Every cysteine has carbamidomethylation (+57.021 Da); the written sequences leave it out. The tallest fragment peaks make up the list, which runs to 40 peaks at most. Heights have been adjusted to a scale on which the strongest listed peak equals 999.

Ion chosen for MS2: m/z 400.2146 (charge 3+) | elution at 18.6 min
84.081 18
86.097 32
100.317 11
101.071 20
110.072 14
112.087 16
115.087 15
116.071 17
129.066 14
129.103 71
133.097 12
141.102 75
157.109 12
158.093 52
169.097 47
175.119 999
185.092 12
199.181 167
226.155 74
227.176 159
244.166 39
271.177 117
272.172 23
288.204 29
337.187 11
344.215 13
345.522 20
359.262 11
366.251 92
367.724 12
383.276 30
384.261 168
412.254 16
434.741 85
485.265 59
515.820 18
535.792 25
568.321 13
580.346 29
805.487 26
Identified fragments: {"y1": 175.119, "y2": 272.172, "y6": 568.321, "y9^2": 434.741, "y10^2": 485.265, "y11^2": 535.792, "b2": 129.066, "y1-H2O": 157.109, "y1-NH3": 158.093, "a2": 101.071, "int AP-CO": 141.102, "int AP": 169.097, "immonium R-NH3": 112.087}
Sequences that fit:
  GATTGSRPGAAPR (confidence 0.99)
Chemical formula: C48H83N19O17; Precursor error: +0.4 ppm; Matched intensity: 54%; From protein: Casein kinase I (CK, D7FMN1); Location: 475-487; Neutral mass: 1197.622 Da

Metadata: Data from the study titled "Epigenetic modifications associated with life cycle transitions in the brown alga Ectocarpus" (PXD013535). The sample analysed here came from Ectocarpus siliculosus. Conditions of this sample: strain: Ec32; material: histones from isolated nuclei; extract: acid-extracted histones, SDS-PAGE gel band, protease digest. The peptides result from digestion with trypsin. Peptides were fragmented with HCD and the spectra were recorded on Q Exactive HF-X.